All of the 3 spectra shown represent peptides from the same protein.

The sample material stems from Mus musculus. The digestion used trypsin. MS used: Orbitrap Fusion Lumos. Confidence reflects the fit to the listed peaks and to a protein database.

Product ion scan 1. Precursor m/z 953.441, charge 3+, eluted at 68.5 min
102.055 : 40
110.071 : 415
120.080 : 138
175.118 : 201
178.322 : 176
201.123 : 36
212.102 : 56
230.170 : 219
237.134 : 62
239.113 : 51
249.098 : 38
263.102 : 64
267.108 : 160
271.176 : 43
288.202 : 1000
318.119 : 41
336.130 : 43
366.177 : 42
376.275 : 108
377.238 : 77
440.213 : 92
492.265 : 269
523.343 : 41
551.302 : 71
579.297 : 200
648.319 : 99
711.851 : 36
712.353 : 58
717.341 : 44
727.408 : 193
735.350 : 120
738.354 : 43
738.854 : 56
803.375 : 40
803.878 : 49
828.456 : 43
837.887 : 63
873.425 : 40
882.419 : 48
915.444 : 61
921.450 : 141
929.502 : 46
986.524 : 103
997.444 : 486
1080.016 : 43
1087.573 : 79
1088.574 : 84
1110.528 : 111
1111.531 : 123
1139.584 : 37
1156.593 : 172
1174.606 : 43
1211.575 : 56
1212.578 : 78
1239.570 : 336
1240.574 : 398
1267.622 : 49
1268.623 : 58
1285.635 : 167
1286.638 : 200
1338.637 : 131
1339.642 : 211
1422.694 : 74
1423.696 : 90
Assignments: {"175.118": "y1+", "288.202": "y2+", "727.408": "y6+", "828.456": "y7+", "929.502": "y8+", "986.524": "y9+", "1087.573": "y10+", "1174.606": "y11+", "377.238": "b1+", "492.265": "b2+", "579.297": "b3+", "271.176": "y2-NH3+", "1156.593": "y11-H2O+", "1285.635": "y12-H2O+", "1422.694": "y13-H2O+", "711.851": "y13-H2O++", "551.302": "a3+", "212.102": "internal-PN", "237.134": "internal-VH", "239.113": "internal-HE-CO", "249.098": "internal-HE-H2O", "263.102": "internal-FD", "267.108": "internal-HE", "366.177": "internal-EVH", "440.213": "internal-PNID", "102.055": "imm. E", "110.071": "imm. H", "120.080": "imm. F", "230.170": "whole tag", "712.353": "y13-H2O++ iso1", "1088.574": "y10+ iso1", "1286.638": "y12-H2O+ iso1", "1423.696": "y13-H2O+ iso1"}
Sequence: (+229.16)-FDSC(+45.99)SFDLEVHESTGTTPNIDIR
Match confidence: 98%

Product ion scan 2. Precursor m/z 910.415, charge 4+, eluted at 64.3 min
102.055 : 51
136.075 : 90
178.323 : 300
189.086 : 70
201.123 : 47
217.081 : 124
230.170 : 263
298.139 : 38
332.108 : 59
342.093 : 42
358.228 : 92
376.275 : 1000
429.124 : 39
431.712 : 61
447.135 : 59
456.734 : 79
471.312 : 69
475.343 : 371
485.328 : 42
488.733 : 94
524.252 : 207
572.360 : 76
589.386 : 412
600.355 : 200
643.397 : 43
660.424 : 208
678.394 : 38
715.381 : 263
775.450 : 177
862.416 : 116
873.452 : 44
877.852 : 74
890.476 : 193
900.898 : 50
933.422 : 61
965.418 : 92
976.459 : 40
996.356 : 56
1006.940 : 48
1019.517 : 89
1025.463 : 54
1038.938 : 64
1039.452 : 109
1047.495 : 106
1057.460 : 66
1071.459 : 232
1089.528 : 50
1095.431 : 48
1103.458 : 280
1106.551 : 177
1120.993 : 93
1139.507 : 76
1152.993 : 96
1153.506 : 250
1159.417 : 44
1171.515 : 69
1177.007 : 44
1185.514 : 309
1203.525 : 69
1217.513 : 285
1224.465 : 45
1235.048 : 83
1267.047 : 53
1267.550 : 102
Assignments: {"376.275": "y1+", "475.343": "y2+", "589.386": "y3+", "660.424": "y4+", "775.450": "y5+", "890.476": "y6+", "1019.517": "y7+", "1106.551": "y8+", "358.228": "b1+", "471.312": "b2+", "600.355": "b3+", "715.381": "b4+", "862.416": "b5+", "976.459": "b6+", "1047.495": "b7+", "900.898": "b13++", "965.418": "b14++", "1038.938": "b15++", "1103.458": "b16++", "1152.993": "b17++", "1217.513": "b18++", "1267.047": "b19++", "643.397": "y4-NH3+", "873.452": "y6-NH3+", "1089.528": "y8-NH3+", "572.360": "a3+", "189.086": "internal-SE-CO", "217.081": "internal-SE", "332.108": "internal-SED", "447.135": "internal-SEDD", "102.055": "imm. E", "136.075": "imm. Y", "230.170": "whole tag", "1267.550": "b19++ iso1"}
Sequence: (+229.16)-QLEDM(+15.99)NAYC(+45.99)GERVEM(+15.99)EVEVSEDDANVK(+229.16)
Match confidence: 99%

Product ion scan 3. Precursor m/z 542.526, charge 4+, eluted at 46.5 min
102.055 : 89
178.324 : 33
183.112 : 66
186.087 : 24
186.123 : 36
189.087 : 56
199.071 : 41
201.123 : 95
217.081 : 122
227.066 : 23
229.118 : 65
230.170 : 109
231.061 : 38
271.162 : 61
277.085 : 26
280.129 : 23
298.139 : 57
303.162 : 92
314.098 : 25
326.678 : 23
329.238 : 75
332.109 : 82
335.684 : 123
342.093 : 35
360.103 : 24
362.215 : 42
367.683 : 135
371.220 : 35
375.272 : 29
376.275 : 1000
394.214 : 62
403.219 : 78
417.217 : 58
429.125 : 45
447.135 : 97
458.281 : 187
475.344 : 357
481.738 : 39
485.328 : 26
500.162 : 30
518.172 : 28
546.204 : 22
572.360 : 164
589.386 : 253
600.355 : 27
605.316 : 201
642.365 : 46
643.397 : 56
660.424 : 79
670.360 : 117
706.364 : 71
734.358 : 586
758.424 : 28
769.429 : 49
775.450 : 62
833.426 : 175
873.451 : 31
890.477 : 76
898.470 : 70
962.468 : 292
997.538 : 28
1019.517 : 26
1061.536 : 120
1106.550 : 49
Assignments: {"376.275": "y1+", "475.344": "y2+", "589.386": "y3+", "660.424": "y4+", "775.450": "y5+", "890.477": "y6+", "1019.517": "y7+", "1106.550": "y8+", "329.238": "b1+", "458.281": "b2+", "605.316": "b3+", "734.358": "b4+", "833.426": "b5+", "962.468": "b6+", "1061.536": "b7+", "572.360": "y3-NH3+", "643.397": "y4-NH3+", "758.424": "y5-NH3+", "873.451": "y6-NH3+", "670.360": "b4-CH4SO+", "769.429": "b5-CH4SO+", "898.470": "b6-CH4SO+", "997.538": "b7-CH4SO+", "706.364": "a4+", "186.087": "internal-AN", "189.087": "internal-SE-CO", "199.071": "internal-SE-H2O", "201.123": "internal-EV-CO", "217.081": "internal-SE", "229.118": "internal-EV", "231.061": "internal-DD", "277.085": "internal-EM(+15.99)", "314.098": "internal-SED-H2O", "332.109": "internal-SED", "342.093": "internal-EDD-H2O", "360.103": "internal-EDD", "447.135": "internal-SEDD", "102.055": "imm. E", "230.170": "whole tag"}
Sequence: (+229.16)-VEM(+15.99)EVEVSEDDANVK(+229.16)
Match confidence: 99%

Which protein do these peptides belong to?
Myosin-binding protein C, slow-type (Mybpc1, A0A571BEN1).

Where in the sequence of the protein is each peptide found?
FDSCSFDLEVHESTGTTPNIDIR (137-159), QLEDMNAYCGERVEMEVEVSEDDANVK (334-360), VEMEVEVSEDDANVK (346-360).

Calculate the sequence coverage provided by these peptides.
The peptides include 50 of the 1139 residues of the protein (4%).